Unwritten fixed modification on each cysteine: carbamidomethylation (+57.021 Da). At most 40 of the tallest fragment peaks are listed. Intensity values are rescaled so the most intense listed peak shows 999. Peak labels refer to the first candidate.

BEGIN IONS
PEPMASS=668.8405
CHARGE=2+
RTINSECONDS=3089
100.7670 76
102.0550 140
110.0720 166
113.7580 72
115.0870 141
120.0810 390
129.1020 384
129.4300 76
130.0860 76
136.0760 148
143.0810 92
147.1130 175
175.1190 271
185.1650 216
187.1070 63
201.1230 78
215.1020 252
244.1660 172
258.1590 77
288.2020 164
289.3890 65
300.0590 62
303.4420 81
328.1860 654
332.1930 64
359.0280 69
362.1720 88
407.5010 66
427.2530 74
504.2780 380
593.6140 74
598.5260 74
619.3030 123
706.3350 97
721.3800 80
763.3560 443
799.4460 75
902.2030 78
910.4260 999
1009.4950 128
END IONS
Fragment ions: {"imm. E": 102.0550, "imm. F": 120.0810, "y1": 175.1190, "a2": 187.1070, "b2": 215.1020, "y2": 288.2020, "b3": 328.1860, "b4": 427.2530, "y4": 504.2780, "y5": 619.3030, "y6": 706.3350, "y7": 763.3560, "y8": 910.4260, "y9": 1009.4950}
Peptide call: VDLVFGSN[Deamidated]SELR, probability 0.99
Elemental formula: C58H93N15O21 | Error: -0.4 ppm | Share of listed intensity explained: 60% | Backbone bonds with an ion: 9 of 11 | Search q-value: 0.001 | Protein: Catalase-peroxidase (katG, P9WIE5) | Protein positions: 694-705 | Precursor neutral mass: 1335.666 Da | Order not fixed by the main ion series: V1-D2, S9-E10

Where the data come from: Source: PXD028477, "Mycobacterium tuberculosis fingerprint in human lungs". Species in the dataset: Homo sapiens and Mycobacterium tuberculosis H37Rv. The sample: material: exhaled breath condensate; extract: total protein, trypsin digest. Protease: trypsin. Data acquired on Q Exactive HF-X.